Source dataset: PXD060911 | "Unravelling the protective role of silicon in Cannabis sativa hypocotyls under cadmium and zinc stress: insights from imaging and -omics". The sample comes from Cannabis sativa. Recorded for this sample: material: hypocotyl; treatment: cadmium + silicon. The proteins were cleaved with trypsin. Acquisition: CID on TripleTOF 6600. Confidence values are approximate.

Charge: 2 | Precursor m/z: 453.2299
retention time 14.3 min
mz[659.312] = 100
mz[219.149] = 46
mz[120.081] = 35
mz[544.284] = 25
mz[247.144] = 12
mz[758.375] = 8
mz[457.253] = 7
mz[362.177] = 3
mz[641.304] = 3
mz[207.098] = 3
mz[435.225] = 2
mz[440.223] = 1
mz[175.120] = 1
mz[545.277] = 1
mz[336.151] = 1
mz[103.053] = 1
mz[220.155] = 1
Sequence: FVDSPNAR, high
Modifications: none; Chemical formula: C39H60N12O13; Precursor mass error: +5.5 ppm; Matched intensity: 97%; Protein's organism: Cannabis sativa; Observed mass: 904.445 Da
Fragment annotation: {"175.120": "y1 +R", "457.253": "y4 +PNA", "544.284": "y5 +S", "659.312": "y6 +D", "758.375": "y7 +V", "247.144": "b2 +FV", "362.177": "b3 +D", "440.223": "y4-NH3", "641.304": "y6-H2O", "219.149": "a2", "120.081": "immonium F", "220.155": "a2 iso1"}